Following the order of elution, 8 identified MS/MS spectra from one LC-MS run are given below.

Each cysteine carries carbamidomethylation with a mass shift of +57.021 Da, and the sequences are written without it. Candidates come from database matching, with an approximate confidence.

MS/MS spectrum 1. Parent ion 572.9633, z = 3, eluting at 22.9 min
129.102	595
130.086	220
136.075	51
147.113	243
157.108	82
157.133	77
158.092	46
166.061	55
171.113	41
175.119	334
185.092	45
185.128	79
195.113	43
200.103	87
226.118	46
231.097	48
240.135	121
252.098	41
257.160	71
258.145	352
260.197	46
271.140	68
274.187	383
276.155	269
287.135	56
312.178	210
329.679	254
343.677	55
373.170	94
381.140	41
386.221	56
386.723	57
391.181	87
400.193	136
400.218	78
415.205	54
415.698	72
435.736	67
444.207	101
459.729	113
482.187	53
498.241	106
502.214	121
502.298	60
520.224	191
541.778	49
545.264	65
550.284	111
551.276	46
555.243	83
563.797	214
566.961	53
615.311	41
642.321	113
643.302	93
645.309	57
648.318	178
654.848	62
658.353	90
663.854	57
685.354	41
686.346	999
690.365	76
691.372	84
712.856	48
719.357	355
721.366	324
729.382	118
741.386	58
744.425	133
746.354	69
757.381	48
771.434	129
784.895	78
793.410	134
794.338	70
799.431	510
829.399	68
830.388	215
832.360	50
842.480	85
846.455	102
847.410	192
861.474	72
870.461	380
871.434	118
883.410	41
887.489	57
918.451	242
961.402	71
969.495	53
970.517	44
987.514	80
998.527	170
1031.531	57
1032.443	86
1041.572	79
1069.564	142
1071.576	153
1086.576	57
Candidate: ASREEILAQAKEN(deam)EK 99%
Assigned peaks:
129.102	y1-H2O+
130.086	y1-NH3+
147.113	y1+
157.133	internal LA-CO
158.092	b3++
185.128	internal LA
200.103	internal AQ
258.145	y2-H2O+
271.140	internal AQA
276.155	y2+
287.135	b5++
343.677	b6++
373.170	y3-H2O+
391.181	y3+
400.218	b7++
415.205	y7-H2O++
415.698	y7-NH3++
435.736	b8++
444.207	internal AKEN(deam)
459.729	y8++
502.214	y4-H2O+
520.224	y4+
566.961	precursor-H2O+++
648.318	y5+
654.848	b12-H2O++
658.353	a6+
663.854	b12++
686.346	b6+
712.856	b13-NH3++
719.357	y6+
721.366	b13++
771.434	a7+
799.431	b7+
829.399	y7-H2O+
830.388	y7-NH3+
847.410	y7+
870.461	b8+
918.451	y8+
998.527	b9+
1031.531	y9+
1041.572	a10+
1069.564	b10+

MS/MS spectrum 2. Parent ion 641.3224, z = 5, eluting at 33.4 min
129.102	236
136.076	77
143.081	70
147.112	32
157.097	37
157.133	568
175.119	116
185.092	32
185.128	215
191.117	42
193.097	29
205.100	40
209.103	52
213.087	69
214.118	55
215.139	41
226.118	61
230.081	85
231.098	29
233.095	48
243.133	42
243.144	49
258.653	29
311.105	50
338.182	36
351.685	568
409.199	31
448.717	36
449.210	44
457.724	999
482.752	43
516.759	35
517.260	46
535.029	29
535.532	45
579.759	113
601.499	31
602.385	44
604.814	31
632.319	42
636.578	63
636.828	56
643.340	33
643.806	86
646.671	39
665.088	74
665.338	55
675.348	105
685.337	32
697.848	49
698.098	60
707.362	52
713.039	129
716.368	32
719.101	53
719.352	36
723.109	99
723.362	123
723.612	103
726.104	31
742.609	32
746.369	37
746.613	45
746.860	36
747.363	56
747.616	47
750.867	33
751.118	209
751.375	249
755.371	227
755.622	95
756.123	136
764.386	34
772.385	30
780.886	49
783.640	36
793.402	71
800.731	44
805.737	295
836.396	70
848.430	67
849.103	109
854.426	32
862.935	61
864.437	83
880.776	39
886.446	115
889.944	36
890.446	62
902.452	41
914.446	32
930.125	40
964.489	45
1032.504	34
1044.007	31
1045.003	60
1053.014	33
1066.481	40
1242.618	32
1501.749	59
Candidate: ALETMNKYDLSGRPLNIKEDPDGENARR 99%
Assigned peaks:
136.076	immonium Y
157.133	a2+
175.119	y1+
185.092	internal DP-CO
185.128	b2+
205.100	internal TM-CO
213.087	internal DP
215.139	internal LE-CO
231.098	internal ET
233.095	internal TM
243.133	internal LE
243.144	internal NK
258.653	y4++
351.685	y6++
409.199	y7++
448.717	y8-H2O++
449.210	y8-NH3++
457.724	y8++
579.759	y10++
643.806	y11++
675.348	y18+++
685.337	y6-NH3+
713.039	y19+++
751.375	y20+++
805.737	y21+++
848.430	y22+++
886.446	y23+++
902.452	b16++
914.446	y8+
930.125	y24+++
1066.481	b9+
1242.618	b22-NH3++

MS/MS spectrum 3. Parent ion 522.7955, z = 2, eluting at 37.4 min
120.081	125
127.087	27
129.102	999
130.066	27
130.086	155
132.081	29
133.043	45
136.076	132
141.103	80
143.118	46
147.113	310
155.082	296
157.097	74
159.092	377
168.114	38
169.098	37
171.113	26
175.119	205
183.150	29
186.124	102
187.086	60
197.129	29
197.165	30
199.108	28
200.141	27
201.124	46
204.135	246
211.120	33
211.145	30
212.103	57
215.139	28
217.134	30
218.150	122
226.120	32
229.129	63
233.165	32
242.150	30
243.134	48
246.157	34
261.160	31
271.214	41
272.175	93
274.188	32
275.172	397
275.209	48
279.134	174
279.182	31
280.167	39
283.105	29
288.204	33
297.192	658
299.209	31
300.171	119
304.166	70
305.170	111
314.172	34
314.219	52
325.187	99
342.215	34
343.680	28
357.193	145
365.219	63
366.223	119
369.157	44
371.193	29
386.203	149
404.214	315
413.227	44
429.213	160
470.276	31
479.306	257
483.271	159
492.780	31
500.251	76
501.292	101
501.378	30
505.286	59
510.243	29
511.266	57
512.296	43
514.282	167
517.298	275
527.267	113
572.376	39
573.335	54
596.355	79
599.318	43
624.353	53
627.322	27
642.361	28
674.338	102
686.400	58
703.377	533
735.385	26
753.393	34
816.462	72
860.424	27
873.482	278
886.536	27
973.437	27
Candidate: (carb)-KGIWLEAGK 99%
Assigned peaks:
129.102	y1-H2O+
130.086	y1-NH3+
147.113	y1+
159.092	immonium W
186.124	y2-H2O+
204.135	y2+
211.120	b2-H2O+
212.103	b2-NH3+
229.129	b2+
275.172	y3+
314.172	internal LEA
314.219	a3+
325.187	b3-NH3+
342.215	b3+
343.680	y6-NH3++
357.193	internal GIW
371.193	internal LEAG
386.203	y4-H2O+
404.214	y4+
429.213	internal WLE
470.276	internal GIWL
500.251	internal WLEA
511.266	b4-NH3+
514.282	precursor-NH3++
517.298	y5+
624.353	b5-NH3+
703.377	y6+
753.393	b6-NH3+
816.462	y7+
873.482	y8+

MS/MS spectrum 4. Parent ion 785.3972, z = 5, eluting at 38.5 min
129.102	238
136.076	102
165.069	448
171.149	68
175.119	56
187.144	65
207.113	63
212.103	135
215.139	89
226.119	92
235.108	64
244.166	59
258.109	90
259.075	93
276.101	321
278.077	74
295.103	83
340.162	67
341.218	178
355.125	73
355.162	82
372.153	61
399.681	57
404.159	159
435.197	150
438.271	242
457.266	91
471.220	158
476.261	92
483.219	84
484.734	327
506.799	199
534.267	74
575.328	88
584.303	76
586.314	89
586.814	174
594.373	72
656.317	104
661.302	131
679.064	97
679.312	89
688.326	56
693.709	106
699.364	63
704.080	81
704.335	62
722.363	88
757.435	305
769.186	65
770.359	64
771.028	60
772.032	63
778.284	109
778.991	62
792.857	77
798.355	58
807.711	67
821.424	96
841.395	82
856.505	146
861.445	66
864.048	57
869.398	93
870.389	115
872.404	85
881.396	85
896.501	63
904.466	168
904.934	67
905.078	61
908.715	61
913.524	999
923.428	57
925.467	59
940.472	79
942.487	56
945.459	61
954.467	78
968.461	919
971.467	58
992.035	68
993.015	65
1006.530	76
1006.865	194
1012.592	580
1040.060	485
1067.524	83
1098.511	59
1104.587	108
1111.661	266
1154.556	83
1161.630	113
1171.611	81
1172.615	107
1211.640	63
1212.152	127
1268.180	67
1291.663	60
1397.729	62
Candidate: M(ox)QQENMKPQEQLTLEPYERDHAVVVGVYRPPPK 99%
Assigned peaks:
129.102	y1-H2O+
136.076	immonium Y
187.144	internal LT-CO
212.103	b2-CH4SO+
215.139	internal LT
226.119	internal PQ
244.166	y2+
258.109	internal QE
259.075	b2-NH3+
276.101	b2+
340.162	b3-CH4SO+
341.218	y3+
355.162	internal PQE
372.153	internal QEN
404.159	b3+
438.271	y4+
457.266	y8++
476.261	internal GVYR
483.219	internal PQEQ
506.799	y9++
594.373	y5+
693.709	y18+++
757.435	y6+
778.284	b6+
792.857	b13-H2O++
798.355	internal PYERDH
856.505	y7+
881.396	b21+++
896.501	y8-NH3+
905.078	b22+++
913.524	y8+
1006.530	y26+++
1006.865	y26+++ M+1
1012.592	y9+
1040.060	y18++
1104.587	y19++
1111.661	y10+
1211.640	y21++
1268.180	y22++

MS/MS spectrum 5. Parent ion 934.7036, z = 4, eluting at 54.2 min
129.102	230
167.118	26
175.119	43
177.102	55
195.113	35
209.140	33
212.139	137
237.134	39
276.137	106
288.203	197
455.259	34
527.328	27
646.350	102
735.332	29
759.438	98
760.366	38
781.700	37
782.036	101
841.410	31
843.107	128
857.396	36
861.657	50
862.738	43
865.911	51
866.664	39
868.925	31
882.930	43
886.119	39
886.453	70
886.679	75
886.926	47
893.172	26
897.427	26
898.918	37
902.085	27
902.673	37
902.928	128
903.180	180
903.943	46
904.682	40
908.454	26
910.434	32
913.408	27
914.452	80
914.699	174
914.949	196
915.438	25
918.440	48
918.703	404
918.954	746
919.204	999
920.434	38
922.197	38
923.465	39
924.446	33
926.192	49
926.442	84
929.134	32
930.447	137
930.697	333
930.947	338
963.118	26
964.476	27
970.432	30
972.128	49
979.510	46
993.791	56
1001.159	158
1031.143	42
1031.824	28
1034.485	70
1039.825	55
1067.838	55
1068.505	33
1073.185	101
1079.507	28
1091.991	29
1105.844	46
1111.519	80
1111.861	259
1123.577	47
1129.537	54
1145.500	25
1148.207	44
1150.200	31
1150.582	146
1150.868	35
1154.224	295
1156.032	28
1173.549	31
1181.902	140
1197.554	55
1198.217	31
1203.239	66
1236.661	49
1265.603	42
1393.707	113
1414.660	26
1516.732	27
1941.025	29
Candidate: KM(ox)KDTDSEEEIREAFRVFDKDGNGYISAAELR 99%
Assigned peaks:
175.119	y1+
212.139	b2-CH4SO+
276.137	b2+
288.203	y2+
455.259	b4-CH4SO+
646.350	y6+
735.332	b6+
759.438	y7+
781.700	b19+++
782.036	b19+++ M+1
843.107	y22+++
862.738	b21+++
868.925	y16-H2O++
886.119	y23+++
886.453	y23+++ M+1
902.673	y31++++
902.928	y31++++ M+1
903.180	y31++++ M+2
913.408	b15++
918.703	precursor-CH4SO++++
918.954	precursor-CH4SO++++ M+1
919.204	precursor-CH4SO++++ M+2
929.134	y24+++
930.447	precursor-NH3++++
930.697	precursor-NH3++++ M+1
930.947	precursor-NH3++++ M+2
979.510	y9+
1001.159	y26+++
1073.185	y28+++
1111.519	y29+++
1111.861	y29+++ M+1
1145.500	b10-CH4SO+
1150.200	b30+++
1150.582	y11+
1154.224	y30+++
1203.239	y31+++
1265.603	y12+
1393.707	y13+

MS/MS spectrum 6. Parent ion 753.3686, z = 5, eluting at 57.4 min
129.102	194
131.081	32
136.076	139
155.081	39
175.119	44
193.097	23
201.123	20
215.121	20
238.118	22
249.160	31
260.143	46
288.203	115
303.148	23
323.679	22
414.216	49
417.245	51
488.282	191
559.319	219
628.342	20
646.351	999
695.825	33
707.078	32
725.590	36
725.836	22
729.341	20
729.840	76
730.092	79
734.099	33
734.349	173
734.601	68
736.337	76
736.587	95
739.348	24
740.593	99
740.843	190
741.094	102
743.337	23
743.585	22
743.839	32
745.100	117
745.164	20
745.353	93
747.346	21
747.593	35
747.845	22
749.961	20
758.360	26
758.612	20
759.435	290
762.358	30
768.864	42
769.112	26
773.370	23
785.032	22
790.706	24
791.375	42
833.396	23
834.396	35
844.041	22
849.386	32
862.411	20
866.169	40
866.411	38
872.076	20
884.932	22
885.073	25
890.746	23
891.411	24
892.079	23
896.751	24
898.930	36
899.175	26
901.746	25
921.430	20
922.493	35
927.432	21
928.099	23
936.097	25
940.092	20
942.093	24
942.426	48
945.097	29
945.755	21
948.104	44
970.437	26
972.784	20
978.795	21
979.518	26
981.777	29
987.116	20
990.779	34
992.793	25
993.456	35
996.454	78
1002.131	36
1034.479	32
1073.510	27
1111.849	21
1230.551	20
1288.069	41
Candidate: (carb)-KMKDTDSEEEIREAFRVFDKDGNGYISAAELR 90%
Assigned peaks:
136.076	immonium Y
175.119	y1+
201.123	internal IS
260.143	internal MK
288.203	y2+
303.148	b2+
323.679	y6++
414.216	b3-NH3+
417.245	y3+
488.282	y4+
559.319	y5+
628.342	y6-H2O+
646.351	y6+
749.961	precursor-NH3^5
759.435	y7+
790.706	b19+++
833.396	b20+++
890.746	b22+++
922.493	y8+
979.518	y9+
996.454	b16-NH3++
1002.131	b25+++

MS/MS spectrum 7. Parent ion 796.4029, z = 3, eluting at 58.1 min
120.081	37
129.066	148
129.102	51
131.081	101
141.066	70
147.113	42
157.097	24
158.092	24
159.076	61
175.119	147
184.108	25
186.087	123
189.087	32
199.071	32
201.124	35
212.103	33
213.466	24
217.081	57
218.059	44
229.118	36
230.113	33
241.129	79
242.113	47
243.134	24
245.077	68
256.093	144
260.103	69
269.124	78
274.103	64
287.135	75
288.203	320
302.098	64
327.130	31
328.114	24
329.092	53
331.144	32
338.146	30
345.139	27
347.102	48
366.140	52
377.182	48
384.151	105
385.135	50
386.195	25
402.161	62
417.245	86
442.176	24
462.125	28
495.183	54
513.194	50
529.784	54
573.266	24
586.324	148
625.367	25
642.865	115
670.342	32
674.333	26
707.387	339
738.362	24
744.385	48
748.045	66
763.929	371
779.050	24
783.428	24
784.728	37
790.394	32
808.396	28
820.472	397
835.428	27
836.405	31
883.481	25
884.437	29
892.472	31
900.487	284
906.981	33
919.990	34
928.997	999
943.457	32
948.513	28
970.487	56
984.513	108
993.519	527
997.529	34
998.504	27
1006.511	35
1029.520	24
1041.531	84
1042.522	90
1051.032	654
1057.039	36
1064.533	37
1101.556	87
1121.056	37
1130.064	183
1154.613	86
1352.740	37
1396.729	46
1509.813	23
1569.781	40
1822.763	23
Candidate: GAGTDEGCLIEILASRTPEEIR 99%
Assigned peaks:
129.066	b2+
131.081	internal GT-CO
141.066	internal GT-H2O
158.092	a3+
159.076	internal GT
175.119	y1+
186.087	b3+
189.087	internal TD-CO
199.071	internal TD-H2O
212.103	internal AGT-H2O
217.081	internal TD
218.059	internal GC
230.113	internal AGT
243.134	internal IE
245.077	internal DE
256.093	internal GTD-H2O
269.124	b4-H2O+
274.103	internal GTD
287.135	b4+
288.203	y2+
302.098	internal DEG
329.092	internal EGC-H2O
331.144	internal GCL
345.139	internal AGTD
347.102	internal EGC
384.151	b5-H2O+
402.161	b5+
417.245	y3+
462.125	internal DEGC
513.194	b6-H2O+
529.784	y9++
586.324	y10++
642.865	y11++
707.387	y12++
744.385	y6+
763.929	y13++
790.394	precursor-H2O+++
820.472	y14++
900.487	y7+
919.990	y16-H2O++
928.997	y16++
970.487	y8-NH3+
984.513	y17-H2O++
993.519	y17++
1041.531	y9-NH3+
1042.522	y18-NH3++
1051.032	y18++
1101.556	y19++
1121.056	y20-H2O++
1130.064	y20++
1154.613	y10-NH3+
1396.729	y12-NH3+
1509.813	y13-NH3+

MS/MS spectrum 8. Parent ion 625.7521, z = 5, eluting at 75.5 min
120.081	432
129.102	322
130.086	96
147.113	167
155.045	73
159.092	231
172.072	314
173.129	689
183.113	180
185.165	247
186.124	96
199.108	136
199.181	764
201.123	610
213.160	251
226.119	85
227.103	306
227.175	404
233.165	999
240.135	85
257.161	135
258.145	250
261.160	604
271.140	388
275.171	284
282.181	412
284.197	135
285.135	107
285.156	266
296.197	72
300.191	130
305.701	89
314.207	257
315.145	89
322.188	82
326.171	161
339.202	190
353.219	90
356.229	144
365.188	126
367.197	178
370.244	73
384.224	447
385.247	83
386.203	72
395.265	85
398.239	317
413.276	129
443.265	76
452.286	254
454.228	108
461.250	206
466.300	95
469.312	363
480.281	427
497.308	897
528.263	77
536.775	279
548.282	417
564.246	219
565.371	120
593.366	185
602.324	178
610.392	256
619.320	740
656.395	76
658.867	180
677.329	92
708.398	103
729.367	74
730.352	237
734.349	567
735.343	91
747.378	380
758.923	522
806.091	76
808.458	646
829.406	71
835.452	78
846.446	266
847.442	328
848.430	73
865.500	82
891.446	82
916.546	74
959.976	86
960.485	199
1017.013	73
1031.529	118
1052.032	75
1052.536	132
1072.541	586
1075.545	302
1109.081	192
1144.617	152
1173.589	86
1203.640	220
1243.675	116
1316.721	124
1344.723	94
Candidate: LLGNVLVTVLAIHFGKEFTPEVQASWQK 99%
Assigned peaks:
120.081	immonium F
129.102	y1-H2O+
130.086	y1-NH3+
147.113	y1+
159.092	immonium W
199.181	a2+
227.175	b2+
257.161	y2-H2O+
258.145	y2-NH3+
271.140	internal GNV
275.171	y2+
282.181	internal VTV-H2O
284.197	b3+
285.156	internal LGN
296.197	internal LVT-H2O
300.191	internal VTV
314.207	internal LVT
322.188	internal AIH
326.171	internal PEV
365.188	y6-H2O++
370.244	a4+
384.224	internal LGNV
385.247	internal TVLA
386.203	internal VQAS
398.239	b4+
413.276	internal VLVT
454.228	internal PEVQ
461.250	y3+
469.312	a5+
480.281	b5-NH3+
497.308	b5+
528.263	y9-NH3++
536.775	y9++
548.282	y4+
593.366	b6-NH3+
610.392	b6+
619.320	y5+
729.367	y6-H2O+
730.352	y6-NH3+
747.378	y6+
806.091	y21+++
846.446	y7+
891.446	y15++
959.976	y16++
1052.032	y18++
1052.536	y18++ M+1
1072.541	y9+
1173.589	y10+

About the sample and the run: The sample derives from Homo sapiens. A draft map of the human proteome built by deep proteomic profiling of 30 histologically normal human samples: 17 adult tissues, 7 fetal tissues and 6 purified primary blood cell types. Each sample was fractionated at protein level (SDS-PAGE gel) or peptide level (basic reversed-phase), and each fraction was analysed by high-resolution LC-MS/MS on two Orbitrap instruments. Experimental condition: clinical group: histologically normal; time: fetal; material: testis; extract: basic reversed-phase peptide fractionation; method: basic reversed-phase fractionation, LTQ Orbitrap Elite; fraction: 05. The protein sample was treated with trypsin for digestion. MS2 fragmentation method: HCD.